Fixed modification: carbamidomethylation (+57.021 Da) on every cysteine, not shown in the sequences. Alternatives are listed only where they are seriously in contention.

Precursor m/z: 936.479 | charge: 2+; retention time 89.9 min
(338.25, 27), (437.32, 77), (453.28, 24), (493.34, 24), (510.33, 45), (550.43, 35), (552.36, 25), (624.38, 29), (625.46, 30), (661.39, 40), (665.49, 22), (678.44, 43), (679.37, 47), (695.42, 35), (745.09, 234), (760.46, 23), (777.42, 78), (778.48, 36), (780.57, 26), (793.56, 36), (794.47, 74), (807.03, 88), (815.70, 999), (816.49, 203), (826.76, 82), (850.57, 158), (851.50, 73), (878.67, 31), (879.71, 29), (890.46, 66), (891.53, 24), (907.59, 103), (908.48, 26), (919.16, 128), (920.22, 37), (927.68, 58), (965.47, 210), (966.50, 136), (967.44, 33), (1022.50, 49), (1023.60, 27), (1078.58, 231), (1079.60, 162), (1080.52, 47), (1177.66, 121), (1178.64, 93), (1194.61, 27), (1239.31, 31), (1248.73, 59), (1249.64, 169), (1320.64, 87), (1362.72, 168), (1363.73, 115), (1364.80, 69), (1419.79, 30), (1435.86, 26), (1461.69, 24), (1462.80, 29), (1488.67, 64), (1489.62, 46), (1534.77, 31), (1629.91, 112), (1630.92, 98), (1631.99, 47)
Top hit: NQPAVNAVIDGNEIVYR (99%)
Intensity explained: 70% | Backbone bonds with an ion: 12 of 16 | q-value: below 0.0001
Peak assignments: [(338.25, "y2"), (437.32, "y3"), (550.43, "y4"), (679.37, "y5"), (793.56, "y6"), (850.57, "y7"), (965.47, "y8"), (1078.58, "y9"), (1177.66, "y10"), (1248.73, "y11"), (1362.72, "y12"), (1629.91, "y15"), (815.70, "y15^2"), (510.33, "b5"), (624.38, "b6"), (695.42, "b7"), (794.47, "b8"), (907.59, "b9"), (1022.50, "b10"), (1079.60, "b11"), (1435.86, "b14"), (1534.77, "b15"), (661.39, "y5-H2O"), (493.34, "b5-NH3"), (678.44, "b7-NH3"), (777.42, "b8-NH3"), (890.46, "b9-NH3"), (927.68, "p-H2O^2"), (778.48, "b8-NH3 iso1"), (851.50, "y7 iso1"), (891.53, "b9-NH3 iso1"), (908.48, "b9 iso1"), (966.50, "y8 iso1"), (1023.60, "b10 iso1"), (1080.52, "b11 iso1"), (1178.64, "y10 iso1"), (1363.73, "y12 iso1"), (1630.92, "y15 iso1")]

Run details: The sample was prepared from Magallana gigas. Experimental condition: material: gill mitochondria; extract: phosphoprotein-enriched mitochondrial proteins. The peptides result from digestion with trypsin. Fragmentation was done with CID. Fragment tolerance: 0.5 m/z.